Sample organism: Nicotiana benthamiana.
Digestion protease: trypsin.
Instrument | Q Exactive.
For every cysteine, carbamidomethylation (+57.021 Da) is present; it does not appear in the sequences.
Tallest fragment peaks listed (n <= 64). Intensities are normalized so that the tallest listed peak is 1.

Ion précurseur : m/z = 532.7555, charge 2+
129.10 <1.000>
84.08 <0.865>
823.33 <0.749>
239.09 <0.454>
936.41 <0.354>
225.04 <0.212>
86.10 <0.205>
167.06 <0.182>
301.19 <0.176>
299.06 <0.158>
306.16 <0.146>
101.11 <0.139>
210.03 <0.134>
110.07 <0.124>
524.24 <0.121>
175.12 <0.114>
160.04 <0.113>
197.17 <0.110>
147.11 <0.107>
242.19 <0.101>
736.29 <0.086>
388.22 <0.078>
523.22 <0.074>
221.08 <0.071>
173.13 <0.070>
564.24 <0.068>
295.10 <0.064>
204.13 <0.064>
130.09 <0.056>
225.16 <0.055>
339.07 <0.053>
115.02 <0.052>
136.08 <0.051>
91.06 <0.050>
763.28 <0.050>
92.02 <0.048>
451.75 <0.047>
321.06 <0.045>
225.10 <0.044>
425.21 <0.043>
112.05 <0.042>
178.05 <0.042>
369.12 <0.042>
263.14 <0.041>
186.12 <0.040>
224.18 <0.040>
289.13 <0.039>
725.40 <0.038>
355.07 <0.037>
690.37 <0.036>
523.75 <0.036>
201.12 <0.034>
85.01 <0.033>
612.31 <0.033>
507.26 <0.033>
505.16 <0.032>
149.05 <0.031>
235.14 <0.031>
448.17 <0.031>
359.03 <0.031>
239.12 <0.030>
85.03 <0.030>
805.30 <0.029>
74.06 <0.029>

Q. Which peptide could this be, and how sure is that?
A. KLSGDEEMR - 99%

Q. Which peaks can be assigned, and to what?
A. y1 175.12, y2 306.16, y4 564.24, y6 736.29, y7 823.33, y8 936.41, b2 242.19, y2-NH3 289.13, y7-H2O 805.30, b2-H2O 224.18, b2-NH3 225.16, a1 101.11, parent-H2O++ 523.75, parent-NH3++ 524.24, DEEM internal 505.16, imm K-NH3 84.08, imm L/I 86.10

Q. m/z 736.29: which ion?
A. m/z 736.29 is y6: the last 6 residues (GDEEMR), charge 1+.

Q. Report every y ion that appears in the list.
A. y1, y2, y4, y6, y7 and y8.